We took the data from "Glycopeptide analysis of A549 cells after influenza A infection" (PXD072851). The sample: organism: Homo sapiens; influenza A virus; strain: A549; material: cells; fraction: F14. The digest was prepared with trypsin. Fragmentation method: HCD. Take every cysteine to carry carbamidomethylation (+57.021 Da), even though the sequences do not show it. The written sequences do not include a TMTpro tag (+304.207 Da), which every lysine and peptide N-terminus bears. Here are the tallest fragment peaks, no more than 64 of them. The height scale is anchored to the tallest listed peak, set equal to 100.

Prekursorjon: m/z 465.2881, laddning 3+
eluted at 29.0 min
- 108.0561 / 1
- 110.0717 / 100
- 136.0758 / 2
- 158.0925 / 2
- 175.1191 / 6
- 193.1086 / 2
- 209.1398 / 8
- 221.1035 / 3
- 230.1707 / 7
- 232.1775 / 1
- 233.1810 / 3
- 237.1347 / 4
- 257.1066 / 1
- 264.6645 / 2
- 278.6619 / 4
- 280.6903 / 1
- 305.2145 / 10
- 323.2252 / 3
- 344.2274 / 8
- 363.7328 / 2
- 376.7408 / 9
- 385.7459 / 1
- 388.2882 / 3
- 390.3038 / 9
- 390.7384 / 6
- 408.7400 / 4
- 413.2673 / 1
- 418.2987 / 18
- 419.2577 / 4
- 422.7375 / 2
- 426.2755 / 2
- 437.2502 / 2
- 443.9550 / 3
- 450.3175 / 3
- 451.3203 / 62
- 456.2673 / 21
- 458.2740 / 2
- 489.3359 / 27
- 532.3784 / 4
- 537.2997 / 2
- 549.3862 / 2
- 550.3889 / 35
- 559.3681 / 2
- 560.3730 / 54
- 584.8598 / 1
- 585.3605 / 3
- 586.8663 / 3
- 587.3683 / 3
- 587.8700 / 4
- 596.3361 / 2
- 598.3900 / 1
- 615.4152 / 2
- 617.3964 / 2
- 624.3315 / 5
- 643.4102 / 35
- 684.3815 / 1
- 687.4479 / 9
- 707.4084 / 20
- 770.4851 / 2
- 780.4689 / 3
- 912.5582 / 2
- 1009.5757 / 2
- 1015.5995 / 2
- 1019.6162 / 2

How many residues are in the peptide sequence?
7 residues.

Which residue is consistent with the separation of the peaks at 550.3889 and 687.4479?
The peaks are 137.0590 apart, matching histidine (H) with residue mass 137.0589.

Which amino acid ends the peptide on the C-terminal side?
Lysine, K.

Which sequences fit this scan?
{"IAAM[Oxidation]HVK": 0.99}

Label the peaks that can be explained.
110.0717 is H immonium, 209.1398 is internal-HV-CO, 237.1347 is internal-HV, 305.2145 is cleaved tag, 344.2274 is y3++, 390.3038 is a1, 418.2987 is b1, 422.7375 is b5++, 443.9550 is parent-CH4SO+++, 451.3203 is y1, 489.3359 is b2, 532.3784 is a3, 550.3889 is y2, 560.3730 is b3, 643.4102 is b4-CH4SO, 687.4479 is y3, 707.4084 is b4, 770.4851 is y4-CH4SO, 780.4689 is b5-CH4SO, 912.5582 is y6-CH4SO

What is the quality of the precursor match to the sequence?
The deviation from the calculated m/z of 465.2876 is +1.2 ppm.

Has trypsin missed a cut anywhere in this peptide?
No missed sites.